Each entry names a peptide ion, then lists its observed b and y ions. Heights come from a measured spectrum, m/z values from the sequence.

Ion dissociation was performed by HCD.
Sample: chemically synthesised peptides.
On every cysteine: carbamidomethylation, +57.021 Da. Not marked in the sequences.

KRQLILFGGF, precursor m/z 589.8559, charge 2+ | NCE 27
mz 166.086, rel 83, ion y1
mz 223.108, rel 64, ion y2
mz 280.129, rel 53, ion y3
mz 285.203, rel 6, ion b2
mz 320.219, rel 8, ion b5++
mz 376.761, rel 15, ion b6++
mz 413.262, rel 4, ion b3
mz 427.198, rel 71, ion y4
mz 450.295, rel 75, ion b7++
mz 478.806, rel 41, ion b8++
mz 507.316, rel 57, ion b9++
mz 526.346, rel 20, ion b4
mz 540.282, rel 38, ion y5
mz 639.430, rel 91, ion b5
mz 653.366, rel 6, ion y6
mz 752.514, rel 100, ion b6
mz 899.583, rel 55, ion b7
mz 956.604, rel 25, ion b8
mz 1013.625, rel 21, ion b9
mz 1050.609, rel 6, ion y9

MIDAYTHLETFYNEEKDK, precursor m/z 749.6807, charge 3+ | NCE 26
mz 245.132, rel 17, ion b2
mz 262.140, rel 2, ion y2
mz 360.159, rel 8, ion b3
mz 390.235, rel 2, ion y3
mz 431.196, rel 2, ion b4
mz 463.217, rel 2, ion y7++
mz 519.277, rel 2, ion y4
mz 587.275, rel 2, ion y9++
mz 648.320, rel 2, ion y5
mz 762.363, rel 4, ion y6
mz 776.868, rel 5, ion y12++
mz 827.391, rel 10, ion y13++
mz 908.923, rel 11, ion y14++
mz 925.426, rel 3, ion y7
mz 929.404, rel 2, ion b15++
mz 944.442, rel 14, ion y15++
mz 945.450, rel 4, ion b8
mz 993.451, rel 10, ion b16++
mz 1001.955, rel 100, ion y16++
mz 1050.965, rel 1, ion b17++
mz 1058.497, rel 18, ion y17++
mz 1072.495, rel 1, ion y8
mz 1173.542, rel 3, ion y9
mz 1302.585, rel 3, ion y10
mz 1415.669, rel 2, ion y11

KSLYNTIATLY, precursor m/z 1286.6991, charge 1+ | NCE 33
mz 216.134, rel 9, ion b2
mz 329.218, rel 28, ion b3
mz 492.282, rel 28, ion b4
mz 606.325, rel 46, ion b5
mz 707.372, rel 84, ion b6
mz 820.456, rel 100, ion b7
mz 891.493, rel 62, ion b8
mz 992.541, rel 55, ion b9
mz 1105.625, rel 42, ion b10

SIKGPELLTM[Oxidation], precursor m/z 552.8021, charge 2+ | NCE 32
mz 166.053, rel 74, ion y1
mz 201.123, rel 6, ion b2
mz 267.101, rel 100, ion y2
mz 329.218, rel 3, ion b3
mz 363.213, rel 2, ion b7++
mz 380.185, rel 10, ion y3
mz 386.240, rel 3, ion b4
mz 470.279, rel 2, ion b9++
mz 493.269, rel 2, ion y4
mz 612.335, rel 9, ion b6
mz 719.364, rel 3, ion y6
mz 725.419, rel 21, ion b7
mz 776.386, rel 3, ion y7
mz 838.503, rel 18, ion b8
mz 904.481, rel 19, ion y8
mz 939.551, rel 7, ion b9